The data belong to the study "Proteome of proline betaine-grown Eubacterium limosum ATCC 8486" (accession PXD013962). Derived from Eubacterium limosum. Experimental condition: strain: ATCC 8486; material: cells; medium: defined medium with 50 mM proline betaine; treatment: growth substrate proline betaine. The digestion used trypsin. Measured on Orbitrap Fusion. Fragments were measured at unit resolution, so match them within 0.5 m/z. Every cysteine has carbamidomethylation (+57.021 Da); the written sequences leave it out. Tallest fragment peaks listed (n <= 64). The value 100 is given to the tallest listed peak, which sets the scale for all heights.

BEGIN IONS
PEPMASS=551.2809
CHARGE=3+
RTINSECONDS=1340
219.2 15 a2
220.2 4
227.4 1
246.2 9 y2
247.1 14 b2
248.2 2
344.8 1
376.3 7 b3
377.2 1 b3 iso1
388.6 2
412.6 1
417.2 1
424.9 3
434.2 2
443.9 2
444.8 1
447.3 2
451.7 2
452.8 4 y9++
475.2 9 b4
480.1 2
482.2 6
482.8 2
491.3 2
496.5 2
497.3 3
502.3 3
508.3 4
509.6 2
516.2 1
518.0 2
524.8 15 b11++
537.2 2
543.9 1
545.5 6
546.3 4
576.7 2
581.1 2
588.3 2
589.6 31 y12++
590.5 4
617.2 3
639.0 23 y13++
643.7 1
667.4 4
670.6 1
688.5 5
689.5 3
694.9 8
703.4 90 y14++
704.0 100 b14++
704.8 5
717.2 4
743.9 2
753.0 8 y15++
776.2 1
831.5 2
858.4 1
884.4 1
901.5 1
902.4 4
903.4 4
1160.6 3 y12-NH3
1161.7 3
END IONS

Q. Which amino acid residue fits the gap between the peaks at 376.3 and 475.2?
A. It works out to 98.9, which fits valine (V) (residue mass 99.1).

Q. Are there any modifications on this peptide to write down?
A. No, nothing to report.

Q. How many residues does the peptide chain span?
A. Peptide length = 16 residues.

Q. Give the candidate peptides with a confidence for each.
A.
1. FVEVSVSGAATDKDAR	high, 99%

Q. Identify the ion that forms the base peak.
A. m/z 704.0 is identified as b14++, representing the first 14 residues (FVEVSVSGAATDKD), charge 2+.

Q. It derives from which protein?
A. Arginine biosynthesis bifunctional protein ArgJ (argJ, A0AAC9W4S9), residues 284 to 299.

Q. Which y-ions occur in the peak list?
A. y2, y9, y12, y13, y14 and y15.